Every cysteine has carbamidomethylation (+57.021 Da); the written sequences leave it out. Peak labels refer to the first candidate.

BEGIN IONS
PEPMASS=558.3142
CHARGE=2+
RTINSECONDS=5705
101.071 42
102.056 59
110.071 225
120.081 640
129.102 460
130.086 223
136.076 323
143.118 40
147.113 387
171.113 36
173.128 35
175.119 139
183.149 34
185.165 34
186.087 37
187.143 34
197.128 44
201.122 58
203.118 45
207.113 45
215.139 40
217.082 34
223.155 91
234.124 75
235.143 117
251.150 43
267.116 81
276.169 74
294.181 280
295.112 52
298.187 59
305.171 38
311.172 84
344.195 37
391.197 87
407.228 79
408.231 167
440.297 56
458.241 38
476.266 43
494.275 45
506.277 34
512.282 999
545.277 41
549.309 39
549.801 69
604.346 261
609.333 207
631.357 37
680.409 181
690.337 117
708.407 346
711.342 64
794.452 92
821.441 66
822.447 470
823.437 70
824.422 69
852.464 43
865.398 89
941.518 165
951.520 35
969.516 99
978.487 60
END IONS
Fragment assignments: 147.113 (y1); 294.181 (y2); 604.346 (y5); 298.187 (b2); 512.282 (b4); 609.333 (b5); 305.171 (b5++); 708.407 (b6); 822.447 (b7); 969.516 (b8); 129.102 (y1-H2O); 130.086 (y1-NH3); 276.169 (y2-H2O); 391.197 (y3-NH3); 494.275 (b4-H2O); 680.409 (a6); 794.452 (a7); 941.518 (a8); 549.309 (p-H2O++); 549.801 (p-NH3++); 197.128 (PV internal); 311.172 (PVN internal); 458.241 (PVNF internal); 120.081 (F immonium)
Best hit: (+27.99)-LRVDPVNFK - 80% / something else - 20%
Measured neutral mass: 1114.614 Da

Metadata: The sample was obtained from Mus musculus. Recorded for this sample: genotype: wild type; material: skeletal muscle; extract: integral membrane fraction (carbonate-extracted); time: adult. The protease used was trypsin.